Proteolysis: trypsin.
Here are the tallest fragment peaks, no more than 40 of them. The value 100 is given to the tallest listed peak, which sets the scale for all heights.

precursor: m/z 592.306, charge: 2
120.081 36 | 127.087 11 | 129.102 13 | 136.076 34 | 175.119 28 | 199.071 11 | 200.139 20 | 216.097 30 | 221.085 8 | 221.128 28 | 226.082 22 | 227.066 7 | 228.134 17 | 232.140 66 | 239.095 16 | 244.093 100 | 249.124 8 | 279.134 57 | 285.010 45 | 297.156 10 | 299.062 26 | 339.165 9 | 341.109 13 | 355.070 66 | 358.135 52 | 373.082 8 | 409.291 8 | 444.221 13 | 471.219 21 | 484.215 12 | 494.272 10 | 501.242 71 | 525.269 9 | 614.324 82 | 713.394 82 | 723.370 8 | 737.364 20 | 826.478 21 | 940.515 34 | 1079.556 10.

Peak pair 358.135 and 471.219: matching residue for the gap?
Gap of 113.084 observed, consistent with residue mass 113.084 for leucine or isoleucine (L/I).

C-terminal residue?
R, that is, arginine.

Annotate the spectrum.
175.119 [y1 +R] | 232.140 [y2 +G] | 444.221 [y4 +PD] | 501.242 [y5 +G] | 614.324 [y6 +I] | 713.394 [y7 +V] | 826.478 [y8 +I] | 940.515 [y9 +N] | 244.093 [b2 +NE] | 358.135 [b3 +N] | 471.219 [b4 +I] | 484.215 [y5-NH3] | 226.082 [b2-H2O] | 227.066 [b2-NH3] | 341.109 [b3-NH3] | 723.370 [b7-NH3] | 216.097 [a2] | 200.139 [internal NI-CO] | 228.134 [internal NI]

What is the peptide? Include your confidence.
NENIVIGPDGR [firm, 99%]

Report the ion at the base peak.
Assignment for m/z 244.093: b2, i.e. the first 2 residues (NE), charge 1+.

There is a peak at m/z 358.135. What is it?
m/z 358.135, ion b3, the first 3 residues (NEN), charge 1+.

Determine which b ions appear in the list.
b2, b3 and b4.